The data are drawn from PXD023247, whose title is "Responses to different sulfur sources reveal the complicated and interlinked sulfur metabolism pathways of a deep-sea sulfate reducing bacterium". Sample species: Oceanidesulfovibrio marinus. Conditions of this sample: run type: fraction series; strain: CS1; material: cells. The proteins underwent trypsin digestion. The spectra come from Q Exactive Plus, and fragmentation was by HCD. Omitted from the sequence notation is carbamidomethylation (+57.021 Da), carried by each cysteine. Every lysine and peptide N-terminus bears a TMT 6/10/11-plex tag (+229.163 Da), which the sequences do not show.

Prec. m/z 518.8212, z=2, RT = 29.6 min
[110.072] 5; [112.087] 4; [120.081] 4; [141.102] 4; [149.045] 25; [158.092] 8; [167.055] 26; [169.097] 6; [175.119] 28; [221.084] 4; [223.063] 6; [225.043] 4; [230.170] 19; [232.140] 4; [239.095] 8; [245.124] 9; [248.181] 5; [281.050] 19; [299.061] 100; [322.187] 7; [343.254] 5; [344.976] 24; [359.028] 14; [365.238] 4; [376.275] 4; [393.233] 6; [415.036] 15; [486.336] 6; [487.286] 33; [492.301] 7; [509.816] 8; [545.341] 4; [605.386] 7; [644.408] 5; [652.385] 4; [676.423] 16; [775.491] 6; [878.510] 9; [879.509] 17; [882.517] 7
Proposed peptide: YVLAVSR - 0.99
Modifications: only the fixed ones
Formula: C45[13C]4H82N11[15N]O12
Error: -0.1 ppm
Intensity explained: 26%
Residues whose order the peaks leave open: none
Assigned peaks: 112.087: imm(R-NH3), 158.092: y1-NH3, 175.119: y1, 230.170: tag ion, 245.124: y2-NH3, 365.238: a1, 393.233: b1, 492.301: b2, 509.816: precursor-H2O 2+, 545.341: y5, 605.386: b3, 644.408: y6, 676.423: b4, 775.491: b5